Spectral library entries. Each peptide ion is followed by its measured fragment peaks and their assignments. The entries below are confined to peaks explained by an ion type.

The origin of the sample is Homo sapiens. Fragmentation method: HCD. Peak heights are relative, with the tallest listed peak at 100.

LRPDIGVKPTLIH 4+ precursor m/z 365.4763
110.072:24 = immonium H
138.066:2 = y(1)-H2O
156.077:57 = y(1)
171.114:1 = IG internal
175.120:1 = b(3)-H2O²⁺
181.097:9 = PT-H2O internal
185.092:2 = PD-CO internal
199.108:2 = PT internal
213.087:17 = PD internal
228.170:2 = VK internal
241.640:2 = b(4)²⁺
253.166:59 = b(2)-NH3
269.161:17 = y(2)
270.193:24 = b(2)
294.182:14 = PTL-H2O internal
298.178:3 = y(11)⁴⁺
312.192:17 = PTL internal
346.214:3 = y(6)-NH3²⁺
354.724:18 = y(6)²⁺
369.190:11 = RPD internal
382.245:3 = y(3)
383.195:3 = PDIG internal
397.232:2 = y(11)³⁺
425.276:13 = PTLI internal
432.770:15 = y(8)²⁺
449.269:2 = y(12)³⁺
482.273:100 = b(4)
489.311:2 = y(9)²⁺
489.810:2 = y(9)²⁺ iso1
562.336:6 = y(5)-H2O
580.347:40 = y(5)
595.357:2 = b(5)
708.447:4 = y(6)
Estimated probability: 99%

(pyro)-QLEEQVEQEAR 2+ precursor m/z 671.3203
101.071:9 = immonium Q
102.055:37 = immonium E
158.092:6 = y(1)-NH3
175.119:32 = y(1)
197.129:39 = a(2)
225.124:29 = b(2)
240.098:30 = EQ-H2O internal
241.082:42 = EE-H2O internal
246.156:44 = y(2)
258.109:23 = EQ internal
259.093:37 = EE internal
326.171:12 = a(3)
339.167:4 = EQV-H2O internal
354.166:31 = b(3)
357.176:5 = EQV internal
369.141:20 = EEQ-H2O internal
375.199:21 = y(3)
387.151:8 = EEQ internal
421.211:7 = y(7)-H2O²⁺
483.209:20 = b(4)
485.250:3 = y(4)-H2O
486.232:9 = y(4)-NH3
500.235:5 = LEEQ internal
503.258:44 = y(4)
611.266:5 = b(5)
614.290:20 = y(5)-H2O
615.274:5 = y(5)-NH3
632.300:100 = y(5)
710.334:5 = b(6)
714.344:5 = y(6)-NH3
731.369:87 = y(6)
841.419:10 = y(7)-H2O
842.403:16 = y(7)-NH3
859.429:48 = y(7)
970.458:10 = y(8)-H2O
988.471:23 = y(8)
Estimated probability: 99%

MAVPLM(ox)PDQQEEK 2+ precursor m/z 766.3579
129.102:5 = y(1)-H2O
130.086:2 = y(1)-NH3
147.113:3 = y(1)
175.089:11 = a(2)
183.149:18 = PL-CO internal
203.085:40 = b(2)
211.144:23 = PL internal
276.154:3 = y(2)
302.152:13 = b(3)
358.179:24 = PLM(ox) internal
583.787:17 = y(10)-CH4SO²⁺
615.786:100 = y(10)²⁺
659.321:4 = b(6)
661.311:13 = y(5)
665.317:10 = y(11)²⁺
873.393:96 = y(7)
1020.428:19 = y(8)
1133.509:10 = y(9)
1230.560:36 = y(10)
Estimated probability: 99%